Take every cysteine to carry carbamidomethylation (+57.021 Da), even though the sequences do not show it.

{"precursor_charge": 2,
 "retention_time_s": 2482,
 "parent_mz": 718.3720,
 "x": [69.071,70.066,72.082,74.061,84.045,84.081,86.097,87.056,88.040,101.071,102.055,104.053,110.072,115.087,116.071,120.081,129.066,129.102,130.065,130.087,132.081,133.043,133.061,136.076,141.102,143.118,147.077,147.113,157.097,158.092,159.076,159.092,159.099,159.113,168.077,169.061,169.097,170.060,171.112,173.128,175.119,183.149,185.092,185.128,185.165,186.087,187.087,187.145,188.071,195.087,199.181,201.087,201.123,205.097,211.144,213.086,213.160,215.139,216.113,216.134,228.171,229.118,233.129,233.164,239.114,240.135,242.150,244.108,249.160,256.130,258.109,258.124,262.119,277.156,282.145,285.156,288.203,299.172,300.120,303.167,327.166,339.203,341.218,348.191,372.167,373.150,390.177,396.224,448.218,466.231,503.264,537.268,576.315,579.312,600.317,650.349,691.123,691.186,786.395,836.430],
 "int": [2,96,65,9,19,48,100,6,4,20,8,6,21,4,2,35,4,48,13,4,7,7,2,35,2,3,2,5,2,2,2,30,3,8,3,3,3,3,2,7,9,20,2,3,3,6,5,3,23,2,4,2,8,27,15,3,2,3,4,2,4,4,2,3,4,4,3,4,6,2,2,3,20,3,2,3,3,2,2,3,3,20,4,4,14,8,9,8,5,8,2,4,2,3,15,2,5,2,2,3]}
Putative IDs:
1. SSKYIAWPLQGW (confidence 98%)
Formula: C70H98N16O17
Theoretical neutral mass: 1434.7296 Da
Matched intensity: 52%
Explained peaks: 205.10 y1 | 262.12 y2 | 390.18 y3 | 503.26 y4 | 600.32 y5 | 786.40 y6 | 303.17 b3 | 466.23 b4 | 579.31 b5 | 650.35 b6 | 836.43 b7 | 187.09 y1-H2O | 244.11 y2-H2O | 372.17 y3-H2O | 373.15 y3-NH3 | 285.16 b3-H2O | 448.22 b4-H2O | 147.08 a2 | 299.17 LQG internal | 339.20 PLQ internal | 348.19 YIA internal | 396.22 PLQG internal | 70.07 immonium P | 84.05 immonium Q-NH3 | 84.08 immonium K-NH3 | 86.10 immonium L/I | 101.07 immonium Q | 136.08 immonium Y | 159.09 immonium W

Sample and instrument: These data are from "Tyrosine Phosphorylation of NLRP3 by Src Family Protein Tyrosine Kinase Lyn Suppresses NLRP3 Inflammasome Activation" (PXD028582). The sample under study is from Mus musculus. The protease here was trypsin. Instrument of acquisition: Q Exactive HF.